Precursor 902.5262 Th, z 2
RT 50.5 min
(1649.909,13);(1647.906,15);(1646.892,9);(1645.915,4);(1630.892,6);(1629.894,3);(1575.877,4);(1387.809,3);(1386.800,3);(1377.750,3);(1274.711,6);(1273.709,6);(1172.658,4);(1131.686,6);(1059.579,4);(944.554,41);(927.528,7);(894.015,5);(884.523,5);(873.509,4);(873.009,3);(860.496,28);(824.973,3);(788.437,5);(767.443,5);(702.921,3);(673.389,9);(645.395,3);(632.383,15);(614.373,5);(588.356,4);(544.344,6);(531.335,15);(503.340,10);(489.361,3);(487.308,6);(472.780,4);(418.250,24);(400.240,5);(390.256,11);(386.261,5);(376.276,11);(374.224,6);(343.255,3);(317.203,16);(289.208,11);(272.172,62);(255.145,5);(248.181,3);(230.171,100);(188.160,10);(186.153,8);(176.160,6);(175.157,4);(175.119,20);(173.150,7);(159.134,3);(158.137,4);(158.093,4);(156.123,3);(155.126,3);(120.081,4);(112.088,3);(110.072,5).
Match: [TMT6plex]-STITLDWK[TMT6plex]EPR
Certainty: very strong, 99%
Theoretical neutral mass: 1803.0296 Da | Mass error: +4.6 ppm | Explained intensity: 70% | Cleavages seen: 8 of 10 | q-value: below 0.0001 | Measured neutral mass: 1803.038 Da | Residues the ladder does not order: W7-E9
Explained peaks: 112.09 [imm. R-NH3], 158.09 [y1-NH3], 175.12 [y1], 230.17 [cleaved tag], 255.15 [y2-NH3], 272.17 [y2], 289.21 [a1], 317.20 [b1], 390.26 [a2], 400.24 [b2-H2O], 418.25 [b2], 472.78 [y5 2+], 487.31 [int. K[TMT6plex]E], 503.34 [a3], 531.34 [b3], 544.34 [int. WK[TMT6plex]], 614.37 [b4-H2O], 632.38 [b4], 673.39 [int. WK[TMT6plex]E], 860.50 [b6], 894.02 [prec-NH3 2+], 927.53 [y5-NH3], 944.55 [y5], 1059.58 [y6], 1172.66 [y7], 1273.71 [y8], 1274.71 [y8 isotope], 1386.80 [y9], 1387.81 [y9 isotope]

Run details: The biological source of the sample is Mus musculus. Sample conditions: material: skeletal muscle. Peptides were produced with trypsin as the protease. The instrument used was Q Exactive HF.